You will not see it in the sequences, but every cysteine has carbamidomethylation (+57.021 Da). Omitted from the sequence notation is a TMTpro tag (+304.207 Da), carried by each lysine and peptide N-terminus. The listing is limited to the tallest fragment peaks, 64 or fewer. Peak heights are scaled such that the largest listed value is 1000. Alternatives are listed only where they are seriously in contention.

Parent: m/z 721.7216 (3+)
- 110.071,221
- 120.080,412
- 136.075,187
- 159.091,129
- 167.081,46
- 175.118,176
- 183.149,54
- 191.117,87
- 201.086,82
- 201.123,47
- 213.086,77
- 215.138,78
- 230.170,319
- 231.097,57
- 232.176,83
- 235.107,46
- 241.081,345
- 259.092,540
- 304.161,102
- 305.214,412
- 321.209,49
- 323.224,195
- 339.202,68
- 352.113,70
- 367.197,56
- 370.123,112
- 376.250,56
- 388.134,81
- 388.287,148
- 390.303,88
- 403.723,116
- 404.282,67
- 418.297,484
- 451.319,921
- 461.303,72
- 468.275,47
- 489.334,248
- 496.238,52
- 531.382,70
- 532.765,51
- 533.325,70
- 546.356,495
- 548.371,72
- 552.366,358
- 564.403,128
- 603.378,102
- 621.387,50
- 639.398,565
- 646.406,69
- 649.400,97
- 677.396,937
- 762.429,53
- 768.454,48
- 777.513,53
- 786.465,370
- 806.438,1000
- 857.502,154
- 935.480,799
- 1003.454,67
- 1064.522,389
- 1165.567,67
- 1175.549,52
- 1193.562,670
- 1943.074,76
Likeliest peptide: LAGMEEEELAFSTK
How sure: 0.99
Modified residues: only the fixed ones
Elemental formula: C83[13C]14H157N17[15N]4O31S
Precursor mass error: +0.2 ppm
Backbone bonds with an ion: 13 of 13
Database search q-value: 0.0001
Observed mass: 2162.143 Da
Identified fragments: [(120.080, "imm F"), (231.097, "int. EE-CO"), (235.107, "int. FS"), (241.081, "int. EE-H2O"), (259.092, "int. EE"), (305.214, "cleaved tag"), (370.123, "int. EEE-H2O"), (388.134, "int. EEE"), (390.303, "a1+"), (418.297, "b1+"), (451.319, "y1+"), (489.334, "b2+"), (546.356, "b3+"), (552.366, "y2+"), (621.387, "y3-H2O+"), (639.398, "y3+"), (649.400, "a4+"), (677.396, "b4+"), (768.454, "y4-H2O+"), (786.465, "y4+"), (806.438, "b5+"), (857.502, "y5+"), (935.480, "b6+"), (1064.522, "b7+"), (1165.567, "a8+"), (1175.549, "b8-H2O+"), (1193.562, "b8+")]

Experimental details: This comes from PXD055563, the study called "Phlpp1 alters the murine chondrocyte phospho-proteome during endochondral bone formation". The sample analysed here came from Mus musculus. Sample conditions: material: chondrocytes; extract: total protein (unenriched); fraction: 11. Proteolysis: trypsin. MS instrument: Orbitrap Fusion Lumos.